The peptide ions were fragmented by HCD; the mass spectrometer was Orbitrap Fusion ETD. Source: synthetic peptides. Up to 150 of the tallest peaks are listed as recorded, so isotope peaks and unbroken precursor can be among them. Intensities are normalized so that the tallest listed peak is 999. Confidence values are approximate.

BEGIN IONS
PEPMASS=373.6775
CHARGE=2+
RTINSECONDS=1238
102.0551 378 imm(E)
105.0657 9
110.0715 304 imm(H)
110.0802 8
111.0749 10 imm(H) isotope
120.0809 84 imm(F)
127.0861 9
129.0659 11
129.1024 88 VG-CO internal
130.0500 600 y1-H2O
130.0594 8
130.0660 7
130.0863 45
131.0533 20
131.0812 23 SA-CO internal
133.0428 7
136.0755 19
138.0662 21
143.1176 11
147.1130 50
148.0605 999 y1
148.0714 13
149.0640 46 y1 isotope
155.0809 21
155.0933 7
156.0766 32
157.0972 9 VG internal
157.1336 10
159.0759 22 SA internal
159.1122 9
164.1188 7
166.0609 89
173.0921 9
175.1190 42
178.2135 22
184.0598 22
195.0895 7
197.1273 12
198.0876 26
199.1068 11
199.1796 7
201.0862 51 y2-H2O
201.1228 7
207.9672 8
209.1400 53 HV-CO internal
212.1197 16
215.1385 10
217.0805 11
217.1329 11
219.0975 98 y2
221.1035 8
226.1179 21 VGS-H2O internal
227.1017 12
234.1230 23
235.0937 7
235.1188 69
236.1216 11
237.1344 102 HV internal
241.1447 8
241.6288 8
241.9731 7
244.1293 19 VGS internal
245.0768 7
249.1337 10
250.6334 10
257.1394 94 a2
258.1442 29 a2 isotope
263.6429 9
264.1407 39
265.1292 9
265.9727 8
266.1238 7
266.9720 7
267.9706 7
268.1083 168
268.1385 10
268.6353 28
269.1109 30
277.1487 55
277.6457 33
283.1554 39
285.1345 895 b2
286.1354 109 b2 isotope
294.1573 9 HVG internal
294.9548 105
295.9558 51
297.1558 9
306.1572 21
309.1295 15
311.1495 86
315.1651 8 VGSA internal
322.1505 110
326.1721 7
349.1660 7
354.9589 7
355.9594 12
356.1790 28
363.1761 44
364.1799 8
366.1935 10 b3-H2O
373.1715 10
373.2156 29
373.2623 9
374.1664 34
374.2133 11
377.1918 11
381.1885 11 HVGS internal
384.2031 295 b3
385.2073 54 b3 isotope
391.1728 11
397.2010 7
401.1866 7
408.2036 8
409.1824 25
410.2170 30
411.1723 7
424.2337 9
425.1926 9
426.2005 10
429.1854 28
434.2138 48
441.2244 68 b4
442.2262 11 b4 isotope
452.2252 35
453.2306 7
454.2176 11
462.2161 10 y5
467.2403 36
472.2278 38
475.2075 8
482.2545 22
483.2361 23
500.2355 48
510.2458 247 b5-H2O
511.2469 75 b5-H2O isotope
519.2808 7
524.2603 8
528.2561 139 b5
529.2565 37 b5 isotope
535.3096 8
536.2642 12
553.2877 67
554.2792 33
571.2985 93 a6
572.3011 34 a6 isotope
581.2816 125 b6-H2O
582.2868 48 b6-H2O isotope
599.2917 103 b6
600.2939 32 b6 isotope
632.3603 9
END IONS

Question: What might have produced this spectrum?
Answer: FHVGSAE
Certainty: 99%

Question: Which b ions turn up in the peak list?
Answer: b2, b3, b4, b5 and b6.

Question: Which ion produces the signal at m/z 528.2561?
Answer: The peak at m/z 528.2561 belongs to b5, i.e. the first 5 residues (FHVGS), charge 1+.

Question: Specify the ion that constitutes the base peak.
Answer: m/z 148.0605 is identified as y1, representing the last residue (E), charge 1+.